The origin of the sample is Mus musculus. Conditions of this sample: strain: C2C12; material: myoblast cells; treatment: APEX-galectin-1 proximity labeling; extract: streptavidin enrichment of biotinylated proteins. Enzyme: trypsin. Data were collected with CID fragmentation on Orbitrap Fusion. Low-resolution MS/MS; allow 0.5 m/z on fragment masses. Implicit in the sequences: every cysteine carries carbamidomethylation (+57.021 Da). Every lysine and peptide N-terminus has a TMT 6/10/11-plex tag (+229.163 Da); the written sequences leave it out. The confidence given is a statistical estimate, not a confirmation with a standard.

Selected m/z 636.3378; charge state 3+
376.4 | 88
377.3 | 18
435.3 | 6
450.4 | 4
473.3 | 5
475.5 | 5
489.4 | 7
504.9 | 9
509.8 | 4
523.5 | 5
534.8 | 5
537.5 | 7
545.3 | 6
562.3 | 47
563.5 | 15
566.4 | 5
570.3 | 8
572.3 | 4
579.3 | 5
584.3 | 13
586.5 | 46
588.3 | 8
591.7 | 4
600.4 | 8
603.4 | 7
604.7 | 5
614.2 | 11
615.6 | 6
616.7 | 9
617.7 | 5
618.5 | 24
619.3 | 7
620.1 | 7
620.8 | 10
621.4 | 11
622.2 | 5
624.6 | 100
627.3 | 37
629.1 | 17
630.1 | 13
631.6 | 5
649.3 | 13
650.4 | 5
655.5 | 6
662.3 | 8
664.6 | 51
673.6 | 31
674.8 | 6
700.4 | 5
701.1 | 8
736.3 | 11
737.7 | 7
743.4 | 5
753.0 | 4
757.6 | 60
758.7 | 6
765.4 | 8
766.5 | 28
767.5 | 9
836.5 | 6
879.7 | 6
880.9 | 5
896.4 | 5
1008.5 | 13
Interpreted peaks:
m/z 376.4: y1 +K
m/z 562.3: y2 +W
m/z 649.3: y3 +S
m/z 736.3: y4 +S
m/z 450.4: y5^2+ +Y
m/z 579.3: y7^2+ +EE
m/z 1008.5: b6
m/z 504.9: b6^2+
m/z 586.5: b7^2+ +Y
m/z 673.6: b9^2+ +SS
m/z 766.5: b10^2+ +W
m/z 620.8: b8-H2O^2+
m/z 664.6: b9-H2O^2+
m/z 757.6: b10-H2O^2+
m/z 570.3: y7-H2O^2+ or b3-NH3
m/z 377.3: y1 iso1
m/z 563.5: y2 iso1
m/z 650.4: y3 iso1
Ranking:
* IFPYEEYSSWK (prob. 99%)
Chemical formula: C87[13C]8H133N15[15N]2O24
Theoretical neutral mass: 1905.9918 Da
Explained intensity: 50%
Taxon: Mus musculus
Observed mass: 1905.992 Da
Order taken from the database: I1-Y4